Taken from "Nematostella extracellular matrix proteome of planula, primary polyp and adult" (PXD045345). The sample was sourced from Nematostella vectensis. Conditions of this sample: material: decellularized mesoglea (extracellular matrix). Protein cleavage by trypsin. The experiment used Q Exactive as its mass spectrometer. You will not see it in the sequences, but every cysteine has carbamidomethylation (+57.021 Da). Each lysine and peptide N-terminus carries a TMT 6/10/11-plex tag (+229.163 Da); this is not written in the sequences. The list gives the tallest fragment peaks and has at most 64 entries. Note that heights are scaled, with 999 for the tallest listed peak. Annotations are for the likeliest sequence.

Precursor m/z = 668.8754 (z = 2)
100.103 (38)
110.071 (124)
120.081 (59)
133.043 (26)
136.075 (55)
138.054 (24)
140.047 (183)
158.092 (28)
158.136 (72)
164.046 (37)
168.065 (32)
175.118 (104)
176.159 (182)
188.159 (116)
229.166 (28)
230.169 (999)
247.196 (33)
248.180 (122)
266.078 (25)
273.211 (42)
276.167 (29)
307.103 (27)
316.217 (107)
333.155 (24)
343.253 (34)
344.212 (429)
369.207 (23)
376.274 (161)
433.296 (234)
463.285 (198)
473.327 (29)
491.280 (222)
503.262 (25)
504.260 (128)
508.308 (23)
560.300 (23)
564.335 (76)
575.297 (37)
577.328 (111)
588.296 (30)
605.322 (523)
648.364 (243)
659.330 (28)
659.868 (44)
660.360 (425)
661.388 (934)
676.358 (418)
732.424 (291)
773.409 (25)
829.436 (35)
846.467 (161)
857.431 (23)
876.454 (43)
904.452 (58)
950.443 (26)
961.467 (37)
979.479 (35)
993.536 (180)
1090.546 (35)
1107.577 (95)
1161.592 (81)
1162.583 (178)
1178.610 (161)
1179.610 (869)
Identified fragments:
120.081 → imm F
230.169 → whole tag
316.217 → a1
333.155 → internal FNA
344.212 → b1
376.274 → y1
433.296 → y2
463.285 → a2
491.280 → b2
564.335 → y3
577.328 → a3
588.296 → b3-NH3
605.322 → b3
648.364 → a4
659.330 → b4-NH3
659.868 → precursor-H2O 2+
660.360 → precursor-NH3 2+
661.388 → y4
676.358 → b4
732.424 → y5
773.409 → b5
829.436 → y6-NH3
846.467 → y6
876.454 → a6
904.452 → b6
961.467 → b7
993.536 → y7
Plausible peptides:
1) NFNAPMGK: high
Molecular formula: C54[13C]8H99N13[15N]2O15S
Mass error: -0.9 ppm
Intensity explained: 66%
Bond coverage: 7 of 7
Measured neutral mass: 1335.736 Da